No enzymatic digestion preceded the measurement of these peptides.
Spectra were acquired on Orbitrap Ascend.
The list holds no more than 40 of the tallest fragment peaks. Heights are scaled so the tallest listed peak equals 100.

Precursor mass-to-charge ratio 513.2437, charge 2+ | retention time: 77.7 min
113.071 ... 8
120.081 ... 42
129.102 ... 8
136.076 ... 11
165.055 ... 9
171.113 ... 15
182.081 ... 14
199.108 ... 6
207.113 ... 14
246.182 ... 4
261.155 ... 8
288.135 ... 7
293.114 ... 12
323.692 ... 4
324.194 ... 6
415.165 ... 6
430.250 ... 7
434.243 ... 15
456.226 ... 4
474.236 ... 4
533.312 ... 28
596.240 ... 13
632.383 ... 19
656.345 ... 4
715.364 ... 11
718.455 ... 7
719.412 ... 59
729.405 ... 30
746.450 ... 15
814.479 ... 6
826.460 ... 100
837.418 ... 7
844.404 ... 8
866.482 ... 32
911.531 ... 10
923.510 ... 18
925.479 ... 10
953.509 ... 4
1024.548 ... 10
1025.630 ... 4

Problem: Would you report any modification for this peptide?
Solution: No, none to report.

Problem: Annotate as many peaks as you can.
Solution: 182.081 is y1 +Y, 596.240 is y5, 837.418 is y7 +KL, 430.250 is b4, 715.364 is b7 +PGM, 844.404 is b8 +E, 293.114 is y2-H2O, 207.113 is b4-NH3 2+, 136.076 is Imm-Y

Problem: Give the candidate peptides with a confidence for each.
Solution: GMKLPGMEY
Chance of being right: 0.99
Alternative assignments: none
Likely co-fragmented peptide: ASFSVVGMVK [z=2] - 246.182 is y2, 434.243 is y4, 533.312 is y5, 632.383 is y6, 719.412 is y7, 866.482 is y8, 953.509 is y9